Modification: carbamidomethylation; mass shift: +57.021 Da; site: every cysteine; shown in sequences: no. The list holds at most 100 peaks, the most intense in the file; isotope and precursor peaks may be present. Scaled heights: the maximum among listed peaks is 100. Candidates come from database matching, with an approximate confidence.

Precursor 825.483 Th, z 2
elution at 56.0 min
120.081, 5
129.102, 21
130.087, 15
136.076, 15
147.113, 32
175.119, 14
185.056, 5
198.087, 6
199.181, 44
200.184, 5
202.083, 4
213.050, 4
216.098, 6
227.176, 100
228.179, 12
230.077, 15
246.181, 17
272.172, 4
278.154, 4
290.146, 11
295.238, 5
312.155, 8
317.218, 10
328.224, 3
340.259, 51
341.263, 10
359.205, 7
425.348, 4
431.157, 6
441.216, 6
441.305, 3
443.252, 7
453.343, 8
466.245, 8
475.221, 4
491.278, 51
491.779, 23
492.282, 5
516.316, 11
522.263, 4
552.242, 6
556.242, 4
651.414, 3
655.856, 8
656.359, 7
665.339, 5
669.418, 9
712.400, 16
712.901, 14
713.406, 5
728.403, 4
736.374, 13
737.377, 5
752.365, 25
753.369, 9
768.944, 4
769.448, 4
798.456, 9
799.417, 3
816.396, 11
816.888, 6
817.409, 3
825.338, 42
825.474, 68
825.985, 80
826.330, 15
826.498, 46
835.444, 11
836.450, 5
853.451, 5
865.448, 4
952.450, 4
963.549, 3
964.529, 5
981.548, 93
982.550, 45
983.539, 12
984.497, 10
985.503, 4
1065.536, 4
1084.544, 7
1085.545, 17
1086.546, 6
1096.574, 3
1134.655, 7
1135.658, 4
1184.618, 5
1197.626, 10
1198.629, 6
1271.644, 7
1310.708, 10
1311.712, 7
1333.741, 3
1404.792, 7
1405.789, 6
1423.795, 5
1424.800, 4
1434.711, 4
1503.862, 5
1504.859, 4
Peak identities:
129.102 y1-H2O+
130.087 y1-NH3+
147.113 y1+
199.181 a2+
200.184 a2+ isotope
227.176 b2+
228.179 b2+ isotope
246.181 y2+
317.218 y3+
328.224 internal IIT
340.259 b3+
341.263 b3+ isotope
425.348 a4+
441.305 internal LIIT
443.252 internal IITD
453.343 b4+
466.245 internal DPRP
491.278 y9++
491.779 y9++ isotope
492.282 y9++ 2nd isotope
516.316 y5+
651.414 b6-H2O+
655.856 y12++
656.359 y12++ isotope
665.339 internal PRPDAQ
669.418 b6+
712.400 y13++
712.901 y13++ isotope
713.406 y13++ 2nd isotope
768.944 y14++
769.448 y14++ isotope
964.529 y9-NH3+
981.548 y9+
982.550 y9+ isotope
1096.574 y10+
1134.655 b10+
1135.658 b10+ isotope
1197.626 y11+
1198.629 y11+ isotope
1310.708 y12+
1311.712 y12+ isotope
1333.741 b12+
1404.792 b13+
1405.789 b13+ isotope
1423.795 y13+
1424.800 y13+ isotope
1503.862 b14+
1504.859 b14+ isotope
Ranked matches:
* LLIITDPRPDAQAVK (99%)
Mods: none; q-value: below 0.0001; From protein: Small ribosomal subunit protein uS2 (Esi_0110_0002, D7FHP2); Taxon: Ectocarpus siliculosus

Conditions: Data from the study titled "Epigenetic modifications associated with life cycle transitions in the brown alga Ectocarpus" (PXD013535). Species: Ectocarpus siliculosus. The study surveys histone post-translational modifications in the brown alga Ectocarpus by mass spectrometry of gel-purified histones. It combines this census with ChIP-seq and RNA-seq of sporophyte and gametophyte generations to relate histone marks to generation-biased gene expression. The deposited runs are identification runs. Sample conditions: strain: Ec32; material: histones from isolated nuclei; extract: acid-extracted histones, SDS-PAGE gel band, protease digest. The sample was digested using trypsin. Precursors were fragmented using HCD; instrument: Q Exactive HF-X.